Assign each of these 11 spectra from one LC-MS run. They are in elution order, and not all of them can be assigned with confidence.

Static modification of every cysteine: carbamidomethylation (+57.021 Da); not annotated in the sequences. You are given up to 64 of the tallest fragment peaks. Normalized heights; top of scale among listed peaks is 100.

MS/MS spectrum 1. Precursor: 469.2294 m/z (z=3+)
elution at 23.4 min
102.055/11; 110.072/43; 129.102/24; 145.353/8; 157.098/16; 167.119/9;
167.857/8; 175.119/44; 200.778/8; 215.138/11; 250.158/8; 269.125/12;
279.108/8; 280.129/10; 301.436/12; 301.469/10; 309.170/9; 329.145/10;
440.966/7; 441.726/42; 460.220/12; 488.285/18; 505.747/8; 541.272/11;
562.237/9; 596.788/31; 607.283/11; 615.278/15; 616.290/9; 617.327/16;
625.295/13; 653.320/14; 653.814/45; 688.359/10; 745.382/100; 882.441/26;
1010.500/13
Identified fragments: 175.119 y1+ +R, 488.285 y4+ +ALE, 617.327 y5+ +E, 309.170 y5++, 688.359 y6+ +A, 745.382 y7+ +G, 882.441 y8+ +H, 441.726 y8++, 1010.500 y10+ +GA, 505.747 y10++, 541.272 y11++ +A, 596.788 y12++ +Q[-17.0265], 625.295 y13++ +G, 653.814 y14++ +G, 157.098 b2+ +VG, 616.290 b14++, 607.283 b14-H2O++, 129.102 a2+, 329.145 int. GAEA, 102.055 immonium E, 110.072 immonium H
Top candidate: VGGQ[-17.0265]AGAHGAEALER
Conf.: moderate, 75%

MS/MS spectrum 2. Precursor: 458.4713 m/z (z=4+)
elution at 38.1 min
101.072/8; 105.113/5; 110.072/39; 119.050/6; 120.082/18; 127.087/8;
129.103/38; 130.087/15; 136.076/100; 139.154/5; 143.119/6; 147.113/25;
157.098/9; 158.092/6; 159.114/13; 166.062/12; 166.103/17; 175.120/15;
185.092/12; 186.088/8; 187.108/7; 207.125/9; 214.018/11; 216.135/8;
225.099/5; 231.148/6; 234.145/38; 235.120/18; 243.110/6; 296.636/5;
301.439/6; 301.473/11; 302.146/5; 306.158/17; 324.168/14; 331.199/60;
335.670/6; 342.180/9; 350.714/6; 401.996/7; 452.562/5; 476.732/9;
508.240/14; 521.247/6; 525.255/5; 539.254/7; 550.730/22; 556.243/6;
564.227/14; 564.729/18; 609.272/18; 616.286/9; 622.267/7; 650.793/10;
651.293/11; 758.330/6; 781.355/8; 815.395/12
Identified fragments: 147.113 y1+ +K, 234.145 y2+ +S, 331.199 y3+ +P, 166.103 y3++, 815.395 y7+, 476.732 y8++ +H, 525.255 y9++ +P, 187.108 b2+ +SV, 324.168 b3+ +H, 539.254 b5+ +SQ, 781.355 b7+ +NQ, 508.240 b9++ +PH, 129.103 y1-H2O+, 130.087 y1-NH3+, 216.135 y2-H2O+, 157.098 y3-H2O++, 651.293 y6-NH3+, 306.158 b3-H2O+, 521.247 b5-H2O+, 616.286 b11-H2O++, 159.114 a2+, 185.092 int. PS, 207.125 int. PH-CO, 225.099 int. HS, 235.120 int. PH, 243.110 int. QN, 101.072 immonium Q, 110.072 immonium H, 120.082 immonium F, 136.076 immonium Y
Top candidate: SVHSQNQPHFSSYPSK at M+1
Conf.: very strong, 99%

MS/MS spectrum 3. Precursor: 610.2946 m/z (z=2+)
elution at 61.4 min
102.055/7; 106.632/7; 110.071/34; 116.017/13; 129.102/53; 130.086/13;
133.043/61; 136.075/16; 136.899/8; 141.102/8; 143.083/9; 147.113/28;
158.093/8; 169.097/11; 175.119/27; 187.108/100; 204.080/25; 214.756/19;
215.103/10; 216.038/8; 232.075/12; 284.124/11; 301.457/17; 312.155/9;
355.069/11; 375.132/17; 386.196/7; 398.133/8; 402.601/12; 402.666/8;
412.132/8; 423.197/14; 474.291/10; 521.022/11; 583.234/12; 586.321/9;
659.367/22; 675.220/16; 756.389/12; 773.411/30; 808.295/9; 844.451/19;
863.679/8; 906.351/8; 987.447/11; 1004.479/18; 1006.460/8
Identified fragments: 147.113 y1+ +K, 474.291 y4+ +DLV, 659.367 y6+ +GQ, 773.411 y7+ +N, 844.451 y8+ +A, 1004.479 y9+ +C, 215.103 b2+ +DV, 375.132 b3+ +C, 129.102 y1-H2O+, 130.086 y1-NH3+, 756.389 y7-NH3+, 987.447 y9-NH3+, 187.108 a2+, 133.043 immonium C(cam)
Top candidate: DVCANGQDLVK at M+1
Conf.: very strong, 99%
Species: Sus scrofa

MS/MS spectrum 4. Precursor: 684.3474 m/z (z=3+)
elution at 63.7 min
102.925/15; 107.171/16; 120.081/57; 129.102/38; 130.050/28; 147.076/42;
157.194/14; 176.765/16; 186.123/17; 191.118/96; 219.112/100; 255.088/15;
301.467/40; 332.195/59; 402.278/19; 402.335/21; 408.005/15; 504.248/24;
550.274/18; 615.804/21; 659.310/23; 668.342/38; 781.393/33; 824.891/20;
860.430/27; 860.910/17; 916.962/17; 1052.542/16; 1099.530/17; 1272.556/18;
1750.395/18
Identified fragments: 550.274 y10++, 781.393 y14++, 860.430 y16++ +AS, 916.962 y17++ +L, 219.112 b2+ +AF, 332.195 b3+ +L, 668.342 b12++, 191.118 a2+, 186.123 int. GK, 120.081 immonium F
Top candidate: AFLASPEHVNRP[+15.9949]INGNGKN
Conf.: very weak, 30%

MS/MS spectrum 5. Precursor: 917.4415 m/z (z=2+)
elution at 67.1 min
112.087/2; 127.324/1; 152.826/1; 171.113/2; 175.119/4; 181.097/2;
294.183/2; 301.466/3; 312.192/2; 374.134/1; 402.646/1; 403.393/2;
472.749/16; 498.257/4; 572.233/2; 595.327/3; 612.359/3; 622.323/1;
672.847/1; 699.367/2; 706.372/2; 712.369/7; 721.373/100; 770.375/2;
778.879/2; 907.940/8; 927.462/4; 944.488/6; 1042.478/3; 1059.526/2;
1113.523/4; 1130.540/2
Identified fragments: 175.119 y1+ +R, 612.359 y5+, 944.488 y9+, 472.749 y9++, 1059.526 y10+ +D, 1130.540 y11+ +A, 622.323 y12++ +I, 672.847 y13++ +T, 721.373 y14++ +P, 778.879 y15++ +D, 595.327 y5-NH3+, 927.462 y9-NH3+, 1042.478 y10-NH3+, 1113.523 y11-NH3+, 712.369 y14-H2O++, 770.375 y15-NH3++, 374.134 b3-H2O+, 572.233 b5-H2O+, 907.940 prec-H2O++, 294.183 int. PTI-H2O, 312.192 int. PTI, 498.257 int. PTIAD, 112.087 immonium R-NH3
Top candidate: EFDPTIADASSSPPSRR at M+1
Conf.: very strong, 99%

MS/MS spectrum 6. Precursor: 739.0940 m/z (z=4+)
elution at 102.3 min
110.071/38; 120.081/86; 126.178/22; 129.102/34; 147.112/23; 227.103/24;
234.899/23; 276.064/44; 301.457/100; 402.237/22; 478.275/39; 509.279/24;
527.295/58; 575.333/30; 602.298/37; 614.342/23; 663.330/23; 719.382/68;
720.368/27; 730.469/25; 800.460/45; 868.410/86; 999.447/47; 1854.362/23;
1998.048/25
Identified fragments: 147.112 y1+ +K, 478.275 y4+ +PPH, 575.333 y5+ +P, 719.382 y7+ +SG, 527.295 b4+, 868.410 b7+ +PED, 999.447 b8+ +M, 129.102 y1-H2O+, 509.279 b4-H2O+, 227.103 int. PE, 276.064 int. CD, 110.071 immonium H, 120.081 immonium F
Top candidate: ERIQPEDMFVCDIDEQDISGPPPHK at M+1
Conf.: strong, 90%
Species: Sus scrofa

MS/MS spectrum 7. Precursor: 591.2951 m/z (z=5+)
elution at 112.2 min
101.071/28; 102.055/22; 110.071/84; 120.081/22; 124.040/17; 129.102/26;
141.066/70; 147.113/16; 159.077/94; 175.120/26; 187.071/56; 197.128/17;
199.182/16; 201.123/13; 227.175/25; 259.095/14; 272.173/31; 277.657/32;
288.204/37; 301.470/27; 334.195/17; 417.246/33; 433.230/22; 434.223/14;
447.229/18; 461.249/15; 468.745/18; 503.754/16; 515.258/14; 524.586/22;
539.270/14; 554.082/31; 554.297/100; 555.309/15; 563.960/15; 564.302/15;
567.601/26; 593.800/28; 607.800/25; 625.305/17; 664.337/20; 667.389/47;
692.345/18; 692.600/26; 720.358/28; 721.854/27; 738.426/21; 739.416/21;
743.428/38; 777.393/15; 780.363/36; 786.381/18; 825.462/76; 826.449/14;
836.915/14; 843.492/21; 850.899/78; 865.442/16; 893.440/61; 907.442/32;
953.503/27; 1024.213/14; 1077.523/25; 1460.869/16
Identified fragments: 175.120 y1+ +R, 288.204 y2+ +I, 417.246 y3+ +E, 554.297 y4+ +H, 277.657 y4++, 667.389 y5+ +L, 334.195 y5++, 738.426 y6+ +A, 825.462 y7+ +S, 953.503 y8+ +Q, 720.358 y12++, 563.960 y14+++ +HL, 554.082 y25^5, 187.071 b2+ +GE, 468.745 y8-NH3++, 836.915 y14-NH3++, 159.077 a2+, 101.071 immonium Q, 102.055 immonium E, 110.071 immonium H
Top candidate: GEP[+15.9949]GERGP[+15.9949]P[+15.9949]GLPAHLDEELQSALHEIR
Conf.: very weak, 15%
Alternatives: GEP[+15.9949]GERGPP[+15.9949]GLP[+15.9949]AHLDEELQSALHEIR - very weak, 15%

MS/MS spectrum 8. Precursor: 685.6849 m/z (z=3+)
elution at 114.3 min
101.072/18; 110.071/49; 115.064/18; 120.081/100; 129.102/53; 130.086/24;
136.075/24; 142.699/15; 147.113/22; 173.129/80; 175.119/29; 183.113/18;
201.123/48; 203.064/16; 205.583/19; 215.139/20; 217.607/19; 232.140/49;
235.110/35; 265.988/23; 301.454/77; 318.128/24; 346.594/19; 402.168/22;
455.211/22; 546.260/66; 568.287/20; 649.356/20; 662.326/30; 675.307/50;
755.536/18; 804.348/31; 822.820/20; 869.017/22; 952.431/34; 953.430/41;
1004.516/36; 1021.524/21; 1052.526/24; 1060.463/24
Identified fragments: 175.119 y1+ +R, 232.140 y2+ +G, 546.260 y6+, 675.307 y7+ +E, 804.348 y8+ +E, 1060.463 y11+ +GAQ, 455.211 int. PEVE, 101.072 immonium Q
Top candidate: IPEVELVTLGAQEEGGAEGR at M+1
Conf.: strong, 90%

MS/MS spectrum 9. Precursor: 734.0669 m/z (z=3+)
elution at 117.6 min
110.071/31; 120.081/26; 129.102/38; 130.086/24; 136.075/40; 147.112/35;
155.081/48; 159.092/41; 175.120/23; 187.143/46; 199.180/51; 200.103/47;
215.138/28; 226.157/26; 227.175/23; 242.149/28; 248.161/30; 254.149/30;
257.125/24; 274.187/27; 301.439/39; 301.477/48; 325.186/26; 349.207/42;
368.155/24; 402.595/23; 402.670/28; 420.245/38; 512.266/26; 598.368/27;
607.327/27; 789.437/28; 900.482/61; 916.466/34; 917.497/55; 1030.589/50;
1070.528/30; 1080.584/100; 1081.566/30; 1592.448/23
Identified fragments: 147.112 y1+ +K, 248.161 y2+ +T, 349.207 y3+ +T, 420.245 y4+ +A, 789.437 y7+ +QQL, 917.497 y8+ +Q, 1030.589 y9+ +L, 227.175 b2+ +LL, 916.466 b9+, 1070.528 b11+ +PG, 129.102 y1-H2O+, 130.086 y1-NH3+, 900.482 y8-NH3+, 512.266 b5-H2O+, 199.180 a2+, 254.149 int. PGV
Top candidate: LLSDTIASDPGVLQQQLATTK at M+1
Conf.: very strong, 99%

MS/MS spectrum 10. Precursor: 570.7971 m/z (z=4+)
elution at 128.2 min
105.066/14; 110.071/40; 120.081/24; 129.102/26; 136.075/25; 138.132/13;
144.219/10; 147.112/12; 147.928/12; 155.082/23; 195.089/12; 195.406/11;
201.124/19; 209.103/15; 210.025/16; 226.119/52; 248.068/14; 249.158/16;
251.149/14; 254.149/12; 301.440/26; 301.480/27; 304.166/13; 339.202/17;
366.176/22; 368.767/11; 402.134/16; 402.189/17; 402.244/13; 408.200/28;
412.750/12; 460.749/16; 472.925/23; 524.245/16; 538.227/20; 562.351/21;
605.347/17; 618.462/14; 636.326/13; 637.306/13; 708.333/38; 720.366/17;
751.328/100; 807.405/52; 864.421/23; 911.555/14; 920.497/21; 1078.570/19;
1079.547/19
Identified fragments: 147.112 y1+ +K, 605.347 y5+, 720.366 y6+ +D, 807.405 y7+ +S, 920.497 y8+ +L, 460.749 y8++, 1078.570 y10+ +SA, 472.925 y14+++, 408.200 b4+, 751.328 b7+ +LDD, 864.421 b8+ +L, 129.102 y1-H2O+, 636.326 b13-H2O++, 226.119 int. PGA, 339.202 int. LPGA, 366.176 int. HLD, 110.071 immonium H
Top candidate: [+43.0058]-AVGHLDDLPGALSALSDLHAHK
Conf.: very weak, 30%

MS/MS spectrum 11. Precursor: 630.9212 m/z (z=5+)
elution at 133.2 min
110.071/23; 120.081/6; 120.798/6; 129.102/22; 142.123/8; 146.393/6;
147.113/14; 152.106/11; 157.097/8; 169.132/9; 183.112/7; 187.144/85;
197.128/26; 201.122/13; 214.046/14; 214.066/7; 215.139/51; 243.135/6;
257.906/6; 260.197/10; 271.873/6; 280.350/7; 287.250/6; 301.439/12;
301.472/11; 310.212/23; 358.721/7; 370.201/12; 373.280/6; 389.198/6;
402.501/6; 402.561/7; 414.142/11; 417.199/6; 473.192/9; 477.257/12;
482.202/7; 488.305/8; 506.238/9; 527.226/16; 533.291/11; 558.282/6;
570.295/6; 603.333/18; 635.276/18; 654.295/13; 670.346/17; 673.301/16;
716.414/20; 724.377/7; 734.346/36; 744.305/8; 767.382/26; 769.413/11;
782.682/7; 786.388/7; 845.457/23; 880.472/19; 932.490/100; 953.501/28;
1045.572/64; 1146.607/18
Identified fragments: 147.113 y1+ +K, 533.291 y5+, 670.346 y6+ +H, 769.413 y7+ +V, 953.501 y9+ +PS, 477.257 y9++, 157.097 b1+ +[+43.0058]-L, 654.295 b5+, 767.382 b6+ +L, 880.472 b7+ +L, 129.102 a1+, 417.199 int. AAHH, 110.071 immonium H, 120.081 immonium F
Top candidate: [+43.0058]-LLSHCLLVTLAAHHPDDFNPSVHASLDK
Conf.: very weak, 35%

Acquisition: The sample is from Sus scrofa domesticus. Proteolysis: trypsin. These are HCD spectra acquired on Q Exactive HF.